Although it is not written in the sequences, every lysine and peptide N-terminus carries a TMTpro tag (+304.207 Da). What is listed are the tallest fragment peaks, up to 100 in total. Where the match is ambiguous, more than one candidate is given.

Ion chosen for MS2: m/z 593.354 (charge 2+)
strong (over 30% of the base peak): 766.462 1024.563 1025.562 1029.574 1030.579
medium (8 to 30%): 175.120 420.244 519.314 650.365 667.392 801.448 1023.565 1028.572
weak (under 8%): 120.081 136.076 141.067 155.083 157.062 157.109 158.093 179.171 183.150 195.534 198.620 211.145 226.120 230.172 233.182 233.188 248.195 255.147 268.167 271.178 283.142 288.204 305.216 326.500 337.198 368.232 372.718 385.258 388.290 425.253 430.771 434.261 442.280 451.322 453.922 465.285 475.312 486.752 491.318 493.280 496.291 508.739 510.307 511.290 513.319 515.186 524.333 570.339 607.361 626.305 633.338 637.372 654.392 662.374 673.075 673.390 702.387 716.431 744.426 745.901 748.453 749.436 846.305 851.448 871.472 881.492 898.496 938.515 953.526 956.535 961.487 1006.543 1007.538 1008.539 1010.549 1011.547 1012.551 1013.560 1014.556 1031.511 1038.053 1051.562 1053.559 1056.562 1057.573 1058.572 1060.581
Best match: DVPGAGPLR
Probability: 99%
Chemical formula: C46[13C]7H89N13[15N]2O15 | Measured neutral mass: 1184.693 Da
Peak identities: 155.083 (internal-PG), 157.109 (y1-H2O), 158.093 (y1-NH3), 175.120 (y1), 183.150 (internal-PL-CO), 211.145 (internal-PL), 226.120 (internal-PGA), 268.167 (internal-GPL), 271.178 (y2-NH3), 283.142 (internal-PGAG), 288.204 (y2), 305.216 (whole tag), 368.232 (y3-NH3), 385.258 (y3), 420.244 (b1), 425.253 (y4-NH3), 442.280 (y4), 491.318 (a2), 493.280 (internal-PGAGPL), 496.291 (y5-NH3), 513.319 (y5), 519.314 (b2), 570.339 (y6), 650.365 (y7-NH3), 667.392 (y7), 673.390 (b4), 716.431 (a5), 744.426 (b5), 749.436 (y8-NH3), 766.462 (y8), 801.448 (b6), 898.496 (b7)

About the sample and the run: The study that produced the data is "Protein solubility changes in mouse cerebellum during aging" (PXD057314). The sample material stems from Mus musculus. Conditions of this sample: run type: fraction series; material: cerebellum; fraction: 54. The protein sample was treated with trypsin for digestion. Spectra were recorded on Orbitrap Exploris 480 using HCD fragmentation.